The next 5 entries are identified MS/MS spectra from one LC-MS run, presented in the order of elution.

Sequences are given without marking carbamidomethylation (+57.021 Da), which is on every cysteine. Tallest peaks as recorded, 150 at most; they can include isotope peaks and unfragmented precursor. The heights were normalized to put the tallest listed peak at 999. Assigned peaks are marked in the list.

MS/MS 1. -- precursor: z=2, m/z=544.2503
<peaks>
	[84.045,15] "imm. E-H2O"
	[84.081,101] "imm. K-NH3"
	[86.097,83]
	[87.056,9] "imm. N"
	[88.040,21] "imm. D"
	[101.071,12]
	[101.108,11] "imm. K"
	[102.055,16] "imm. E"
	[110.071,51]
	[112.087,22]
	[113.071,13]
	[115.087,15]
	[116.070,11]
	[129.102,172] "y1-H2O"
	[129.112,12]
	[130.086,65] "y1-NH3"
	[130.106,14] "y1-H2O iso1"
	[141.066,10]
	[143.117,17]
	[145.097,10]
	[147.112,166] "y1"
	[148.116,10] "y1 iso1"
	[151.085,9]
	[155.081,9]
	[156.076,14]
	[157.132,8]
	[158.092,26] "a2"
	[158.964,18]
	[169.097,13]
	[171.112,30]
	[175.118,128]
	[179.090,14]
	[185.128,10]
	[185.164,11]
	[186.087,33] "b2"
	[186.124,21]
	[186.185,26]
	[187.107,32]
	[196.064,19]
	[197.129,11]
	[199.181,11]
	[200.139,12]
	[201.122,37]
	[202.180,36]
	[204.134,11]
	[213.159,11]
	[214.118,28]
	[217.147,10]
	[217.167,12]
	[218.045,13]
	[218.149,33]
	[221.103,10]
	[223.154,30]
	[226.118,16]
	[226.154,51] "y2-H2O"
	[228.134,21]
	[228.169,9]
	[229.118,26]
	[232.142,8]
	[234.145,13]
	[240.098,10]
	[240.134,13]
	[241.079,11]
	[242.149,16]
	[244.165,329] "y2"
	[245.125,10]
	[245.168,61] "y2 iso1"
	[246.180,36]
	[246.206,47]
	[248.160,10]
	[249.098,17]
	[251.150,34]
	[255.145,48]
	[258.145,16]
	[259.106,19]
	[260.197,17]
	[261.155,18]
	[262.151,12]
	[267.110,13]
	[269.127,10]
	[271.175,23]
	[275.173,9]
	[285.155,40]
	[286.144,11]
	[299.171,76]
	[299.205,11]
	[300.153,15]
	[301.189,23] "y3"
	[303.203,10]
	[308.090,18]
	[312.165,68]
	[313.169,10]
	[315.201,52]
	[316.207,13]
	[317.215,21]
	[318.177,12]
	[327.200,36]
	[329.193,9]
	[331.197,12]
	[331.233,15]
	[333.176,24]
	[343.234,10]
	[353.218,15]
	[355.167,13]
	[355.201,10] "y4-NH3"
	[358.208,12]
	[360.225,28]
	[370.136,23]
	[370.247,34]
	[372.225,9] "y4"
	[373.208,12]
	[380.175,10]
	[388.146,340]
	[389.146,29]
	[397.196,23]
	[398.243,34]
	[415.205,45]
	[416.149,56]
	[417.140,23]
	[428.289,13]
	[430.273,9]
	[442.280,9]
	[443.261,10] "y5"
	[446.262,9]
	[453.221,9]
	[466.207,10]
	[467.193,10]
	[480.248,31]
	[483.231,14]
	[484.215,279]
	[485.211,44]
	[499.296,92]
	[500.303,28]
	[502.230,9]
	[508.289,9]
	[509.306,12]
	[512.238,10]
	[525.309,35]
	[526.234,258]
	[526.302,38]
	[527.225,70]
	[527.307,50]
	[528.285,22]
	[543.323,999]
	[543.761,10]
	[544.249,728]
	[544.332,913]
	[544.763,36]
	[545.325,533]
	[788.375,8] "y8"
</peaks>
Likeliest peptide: ANNDTEAAGPK
Estimated probability: 90%

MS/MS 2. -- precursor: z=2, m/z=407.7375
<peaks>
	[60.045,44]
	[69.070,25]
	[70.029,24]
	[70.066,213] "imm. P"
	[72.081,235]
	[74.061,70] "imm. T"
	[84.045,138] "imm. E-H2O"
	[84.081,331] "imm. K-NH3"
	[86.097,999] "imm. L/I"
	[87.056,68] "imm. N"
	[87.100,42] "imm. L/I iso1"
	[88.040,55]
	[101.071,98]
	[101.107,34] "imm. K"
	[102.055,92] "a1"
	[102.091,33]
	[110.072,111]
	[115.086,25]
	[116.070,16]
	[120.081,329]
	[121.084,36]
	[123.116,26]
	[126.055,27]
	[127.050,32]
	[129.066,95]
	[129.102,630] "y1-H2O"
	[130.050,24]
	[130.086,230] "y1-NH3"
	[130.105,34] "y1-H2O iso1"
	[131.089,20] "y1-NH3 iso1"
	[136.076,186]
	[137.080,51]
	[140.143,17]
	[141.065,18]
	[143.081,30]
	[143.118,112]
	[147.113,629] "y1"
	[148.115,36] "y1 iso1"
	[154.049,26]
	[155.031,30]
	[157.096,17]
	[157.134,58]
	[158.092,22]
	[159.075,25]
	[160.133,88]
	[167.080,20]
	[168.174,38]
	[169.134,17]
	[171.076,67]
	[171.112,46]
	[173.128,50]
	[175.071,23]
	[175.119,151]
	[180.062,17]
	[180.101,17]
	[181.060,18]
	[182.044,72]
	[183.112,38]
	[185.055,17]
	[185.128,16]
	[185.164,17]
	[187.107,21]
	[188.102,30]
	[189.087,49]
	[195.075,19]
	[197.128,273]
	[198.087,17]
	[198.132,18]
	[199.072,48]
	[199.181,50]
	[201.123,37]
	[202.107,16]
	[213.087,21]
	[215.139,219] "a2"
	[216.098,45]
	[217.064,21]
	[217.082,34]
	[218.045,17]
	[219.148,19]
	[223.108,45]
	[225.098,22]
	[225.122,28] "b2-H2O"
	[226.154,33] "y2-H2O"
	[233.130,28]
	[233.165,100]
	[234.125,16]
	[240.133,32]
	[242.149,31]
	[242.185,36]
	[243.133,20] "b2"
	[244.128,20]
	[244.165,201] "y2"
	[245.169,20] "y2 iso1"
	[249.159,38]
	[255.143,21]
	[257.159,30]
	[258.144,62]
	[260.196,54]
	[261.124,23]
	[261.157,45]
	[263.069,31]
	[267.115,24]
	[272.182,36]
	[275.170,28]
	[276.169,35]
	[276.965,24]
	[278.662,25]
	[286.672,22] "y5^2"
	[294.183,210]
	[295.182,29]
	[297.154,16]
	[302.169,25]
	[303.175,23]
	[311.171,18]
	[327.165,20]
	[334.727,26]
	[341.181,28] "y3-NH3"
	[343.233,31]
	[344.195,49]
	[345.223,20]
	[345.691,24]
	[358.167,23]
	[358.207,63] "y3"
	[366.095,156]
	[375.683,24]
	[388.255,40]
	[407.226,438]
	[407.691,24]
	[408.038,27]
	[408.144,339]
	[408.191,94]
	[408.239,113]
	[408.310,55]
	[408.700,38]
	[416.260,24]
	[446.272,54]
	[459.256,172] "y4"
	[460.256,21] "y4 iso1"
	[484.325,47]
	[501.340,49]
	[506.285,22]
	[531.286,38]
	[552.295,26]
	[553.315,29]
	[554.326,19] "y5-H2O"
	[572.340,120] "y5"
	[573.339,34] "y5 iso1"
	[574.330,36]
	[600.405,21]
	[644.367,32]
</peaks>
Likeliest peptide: EILTNPK
Estimated probability: 85%
Not ruled out: TLEINPK (confidence 10%)

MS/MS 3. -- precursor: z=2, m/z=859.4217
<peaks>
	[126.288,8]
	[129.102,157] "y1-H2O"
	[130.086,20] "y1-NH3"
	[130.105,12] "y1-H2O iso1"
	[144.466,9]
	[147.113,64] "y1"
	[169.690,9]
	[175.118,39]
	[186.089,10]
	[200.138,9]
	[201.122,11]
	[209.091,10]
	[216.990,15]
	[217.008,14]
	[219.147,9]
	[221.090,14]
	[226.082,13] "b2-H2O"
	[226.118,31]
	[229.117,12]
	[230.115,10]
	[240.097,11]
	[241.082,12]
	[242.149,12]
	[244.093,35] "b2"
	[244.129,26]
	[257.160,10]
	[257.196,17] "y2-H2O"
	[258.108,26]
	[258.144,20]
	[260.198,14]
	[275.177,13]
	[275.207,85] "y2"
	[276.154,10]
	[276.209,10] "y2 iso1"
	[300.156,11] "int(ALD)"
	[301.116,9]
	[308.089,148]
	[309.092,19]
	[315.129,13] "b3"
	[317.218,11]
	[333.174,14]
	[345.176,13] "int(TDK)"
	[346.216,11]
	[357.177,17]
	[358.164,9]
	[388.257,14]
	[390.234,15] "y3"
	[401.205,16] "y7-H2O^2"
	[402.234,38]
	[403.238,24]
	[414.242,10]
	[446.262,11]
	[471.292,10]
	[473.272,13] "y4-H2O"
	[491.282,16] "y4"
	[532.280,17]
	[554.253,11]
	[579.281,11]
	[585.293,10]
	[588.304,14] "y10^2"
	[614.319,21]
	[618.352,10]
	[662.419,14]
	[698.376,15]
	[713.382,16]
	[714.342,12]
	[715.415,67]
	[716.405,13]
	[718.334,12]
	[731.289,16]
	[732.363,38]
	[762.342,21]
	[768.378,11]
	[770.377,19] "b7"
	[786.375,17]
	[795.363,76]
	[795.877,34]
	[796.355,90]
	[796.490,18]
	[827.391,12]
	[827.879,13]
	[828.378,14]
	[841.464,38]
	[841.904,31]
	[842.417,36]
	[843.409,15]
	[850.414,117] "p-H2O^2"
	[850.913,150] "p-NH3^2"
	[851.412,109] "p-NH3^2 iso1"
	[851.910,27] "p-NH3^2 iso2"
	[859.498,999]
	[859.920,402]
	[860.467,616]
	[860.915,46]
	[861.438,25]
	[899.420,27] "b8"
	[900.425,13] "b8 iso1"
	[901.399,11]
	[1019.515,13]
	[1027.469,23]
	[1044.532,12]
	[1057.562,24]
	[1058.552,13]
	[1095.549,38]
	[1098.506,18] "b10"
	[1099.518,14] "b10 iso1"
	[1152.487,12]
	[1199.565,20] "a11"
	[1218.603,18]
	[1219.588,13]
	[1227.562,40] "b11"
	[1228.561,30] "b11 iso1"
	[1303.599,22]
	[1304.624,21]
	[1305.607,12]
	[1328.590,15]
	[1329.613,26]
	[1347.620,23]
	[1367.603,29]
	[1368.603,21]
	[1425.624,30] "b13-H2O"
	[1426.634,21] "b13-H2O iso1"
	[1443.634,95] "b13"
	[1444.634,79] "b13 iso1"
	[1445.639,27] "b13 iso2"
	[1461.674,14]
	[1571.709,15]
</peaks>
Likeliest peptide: ENALDRAEQAETDKK
Estimated probability: 99%

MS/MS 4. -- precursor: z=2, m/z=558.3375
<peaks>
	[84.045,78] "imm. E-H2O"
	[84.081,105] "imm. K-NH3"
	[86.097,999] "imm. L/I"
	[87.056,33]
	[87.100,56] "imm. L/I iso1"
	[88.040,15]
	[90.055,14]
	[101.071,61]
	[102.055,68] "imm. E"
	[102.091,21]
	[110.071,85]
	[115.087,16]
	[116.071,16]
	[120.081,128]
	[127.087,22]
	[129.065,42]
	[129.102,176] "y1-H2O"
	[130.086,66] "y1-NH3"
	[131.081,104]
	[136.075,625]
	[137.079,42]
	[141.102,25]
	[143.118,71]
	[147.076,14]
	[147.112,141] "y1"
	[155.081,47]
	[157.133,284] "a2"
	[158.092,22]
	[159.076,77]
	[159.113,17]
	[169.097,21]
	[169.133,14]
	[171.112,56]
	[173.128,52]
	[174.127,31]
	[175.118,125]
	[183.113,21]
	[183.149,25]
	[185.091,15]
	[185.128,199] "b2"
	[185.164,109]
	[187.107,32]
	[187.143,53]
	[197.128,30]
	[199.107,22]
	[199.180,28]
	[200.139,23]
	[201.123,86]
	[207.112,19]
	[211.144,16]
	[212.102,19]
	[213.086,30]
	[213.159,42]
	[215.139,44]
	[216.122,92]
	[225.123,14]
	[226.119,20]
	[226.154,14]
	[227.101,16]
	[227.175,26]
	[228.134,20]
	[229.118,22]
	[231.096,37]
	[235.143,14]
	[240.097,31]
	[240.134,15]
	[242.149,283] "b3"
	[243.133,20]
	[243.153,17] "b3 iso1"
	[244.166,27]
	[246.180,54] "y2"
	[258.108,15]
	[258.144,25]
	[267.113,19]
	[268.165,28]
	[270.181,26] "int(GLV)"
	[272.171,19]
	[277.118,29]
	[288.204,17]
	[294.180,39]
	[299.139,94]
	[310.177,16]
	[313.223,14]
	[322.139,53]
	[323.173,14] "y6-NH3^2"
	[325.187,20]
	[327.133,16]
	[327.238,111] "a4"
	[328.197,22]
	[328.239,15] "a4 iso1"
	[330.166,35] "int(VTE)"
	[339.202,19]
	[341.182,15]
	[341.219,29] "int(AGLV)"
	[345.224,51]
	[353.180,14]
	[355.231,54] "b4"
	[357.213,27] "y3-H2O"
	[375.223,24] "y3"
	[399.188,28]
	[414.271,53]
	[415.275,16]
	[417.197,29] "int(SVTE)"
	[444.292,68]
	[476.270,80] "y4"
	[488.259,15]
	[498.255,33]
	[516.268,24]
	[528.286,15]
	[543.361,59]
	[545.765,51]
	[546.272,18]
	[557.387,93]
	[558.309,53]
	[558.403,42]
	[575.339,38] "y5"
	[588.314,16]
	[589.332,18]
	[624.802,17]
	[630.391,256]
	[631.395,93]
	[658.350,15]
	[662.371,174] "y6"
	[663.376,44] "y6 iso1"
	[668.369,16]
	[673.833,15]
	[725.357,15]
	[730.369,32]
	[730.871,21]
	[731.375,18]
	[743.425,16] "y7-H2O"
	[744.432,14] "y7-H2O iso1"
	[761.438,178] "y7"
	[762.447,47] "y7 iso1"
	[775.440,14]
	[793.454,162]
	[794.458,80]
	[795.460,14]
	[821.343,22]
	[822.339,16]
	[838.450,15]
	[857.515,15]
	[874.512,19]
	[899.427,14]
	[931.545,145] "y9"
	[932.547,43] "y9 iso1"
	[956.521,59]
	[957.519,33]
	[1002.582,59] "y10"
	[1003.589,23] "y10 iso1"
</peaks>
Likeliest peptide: LAGLVSVTEVK
Estimated probability: 99%

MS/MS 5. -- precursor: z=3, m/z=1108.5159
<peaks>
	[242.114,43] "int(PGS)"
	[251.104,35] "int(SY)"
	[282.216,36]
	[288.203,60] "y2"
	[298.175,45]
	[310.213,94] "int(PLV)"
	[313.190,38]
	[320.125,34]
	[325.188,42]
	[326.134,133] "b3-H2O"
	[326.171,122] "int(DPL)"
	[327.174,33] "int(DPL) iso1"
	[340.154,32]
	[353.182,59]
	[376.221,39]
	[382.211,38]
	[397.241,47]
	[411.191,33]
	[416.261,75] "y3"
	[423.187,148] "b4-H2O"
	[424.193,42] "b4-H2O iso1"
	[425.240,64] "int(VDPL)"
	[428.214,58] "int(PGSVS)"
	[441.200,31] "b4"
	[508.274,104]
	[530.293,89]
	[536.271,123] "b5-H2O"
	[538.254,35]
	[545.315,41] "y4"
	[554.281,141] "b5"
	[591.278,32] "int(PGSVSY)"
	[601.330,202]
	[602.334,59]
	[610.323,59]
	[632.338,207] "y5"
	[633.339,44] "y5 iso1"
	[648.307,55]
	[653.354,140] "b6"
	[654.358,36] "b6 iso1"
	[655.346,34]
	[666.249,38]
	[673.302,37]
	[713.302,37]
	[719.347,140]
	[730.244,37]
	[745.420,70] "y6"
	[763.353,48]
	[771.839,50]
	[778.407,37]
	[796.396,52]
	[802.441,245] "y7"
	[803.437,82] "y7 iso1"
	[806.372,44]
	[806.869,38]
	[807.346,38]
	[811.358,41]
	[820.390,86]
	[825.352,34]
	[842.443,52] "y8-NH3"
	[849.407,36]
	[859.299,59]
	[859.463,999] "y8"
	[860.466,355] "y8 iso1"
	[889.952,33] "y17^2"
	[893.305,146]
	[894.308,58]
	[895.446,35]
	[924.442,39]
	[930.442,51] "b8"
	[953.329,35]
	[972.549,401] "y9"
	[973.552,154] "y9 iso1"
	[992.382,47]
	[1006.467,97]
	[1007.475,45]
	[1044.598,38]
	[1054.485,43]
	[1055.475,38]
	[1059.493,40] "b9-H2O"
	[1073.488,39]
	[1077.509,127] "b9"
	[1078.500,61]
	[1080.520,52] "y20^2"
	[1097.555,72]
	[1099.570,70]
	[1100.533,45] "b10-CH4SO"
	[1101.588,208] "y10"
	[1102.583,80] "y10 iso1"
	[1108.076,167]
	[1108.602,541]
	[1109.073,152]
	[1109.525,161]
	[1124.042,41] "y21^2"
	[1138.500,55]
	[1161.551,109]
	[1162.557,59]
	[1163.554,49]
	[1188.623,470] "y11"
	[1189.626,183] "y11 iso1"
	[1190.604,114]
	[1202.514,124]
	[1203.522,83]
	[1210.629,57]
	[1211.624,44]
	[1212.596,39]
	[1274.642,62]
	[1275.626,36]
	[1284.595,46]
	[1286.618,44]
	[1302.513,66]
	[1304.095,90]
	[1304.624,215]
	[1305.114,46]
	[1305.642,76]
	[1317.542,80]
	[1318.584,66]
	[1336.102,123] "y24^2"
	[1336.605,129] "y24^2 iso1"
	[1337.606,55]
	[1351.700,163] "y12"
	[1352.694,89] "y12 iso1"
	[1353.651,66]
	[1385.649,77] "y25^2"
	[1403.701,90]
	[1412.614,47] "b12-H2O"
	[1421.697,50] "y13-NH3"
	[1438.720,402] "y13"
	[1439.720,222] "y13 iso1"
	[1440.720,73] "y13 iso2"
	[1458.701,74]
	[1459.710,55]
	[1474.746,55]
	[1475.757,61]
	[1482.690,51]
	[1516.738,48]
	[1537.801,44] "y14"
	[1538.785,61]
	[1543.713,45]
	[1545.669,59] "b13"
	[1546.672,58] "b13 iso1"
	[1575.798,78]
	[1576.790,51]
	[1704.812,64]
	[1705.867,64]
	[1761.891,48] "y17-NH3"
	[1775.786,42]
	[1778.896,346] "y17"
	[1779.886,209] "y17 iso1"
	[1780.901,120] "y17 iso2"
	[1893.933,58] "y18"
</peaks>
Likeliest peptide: EVDPLVYNM[+15.9949]SHEDPGSVSYSEIGGLSEQIR
Estimated probability: 99%
Further peaks fit a co-eluting peptide: LGPGGLDPAEVYDTLPAEM[+15.9949]QK, charge 2, m/z 1109.04; its peaks: b4 at 325.188; b5 at 382.211; b7 at 610.323; b9 at 778.407

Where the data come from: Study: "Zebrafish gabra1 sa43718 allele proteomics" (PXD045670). The sample was taken from Danio rerio. The sample: material: whole brain homogenate. Protease for the digest: trypsin. Acquisition instrument: Q Exactive.